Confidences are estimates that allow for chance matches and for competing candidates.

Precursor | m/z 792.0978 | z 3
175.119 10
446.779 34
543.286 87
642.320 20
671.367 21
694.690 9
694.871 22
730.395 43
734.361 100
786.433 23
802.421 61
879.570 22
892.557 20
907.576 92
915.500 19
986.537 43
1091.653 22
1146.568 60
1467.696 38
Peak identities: y1 = 175.12; y5 = 543.29; y11²⁺ = 642.32; b13²⁺ = 694.87; b14²⁺ = 730.40; y13²⁺ = 734.36; prec-NH3³⁺ = 786.43; y7 = 802.42; a9 = 879.57; b9 = 907.58; y8 = 915.50; y9 = 986.54; b11 = 1091.65; y10 = 1146.57; y13 = 1467.70
Potential peptides:
1) RALPLAVSVPSHC[Carbamidomethyl]ALMKPAAER - 90%
Modified residues: carbamidomethylation on C13 | Theoretical neutral mass: 2373.2773 Da | Intensity explained: 89% | Backbone bonds with an ion: 8 of 21 | Order not shown by the fragments: R1-V9, P10-S11, M16-K17, P18-E21

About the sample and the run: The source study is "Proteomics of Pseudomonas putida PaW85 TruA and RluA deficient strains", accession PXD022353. The material is from Pseudomonas putida KT2440. The sample: strain: PaW85 (KT2440 isogenic); material: whole cells; genotype: rluA deletion; medium: M9 glucose + casamino acids; time: mid-log phase. Protein digestion was performed with trypsin. Spectrometer: LTQ Orbitrap XL.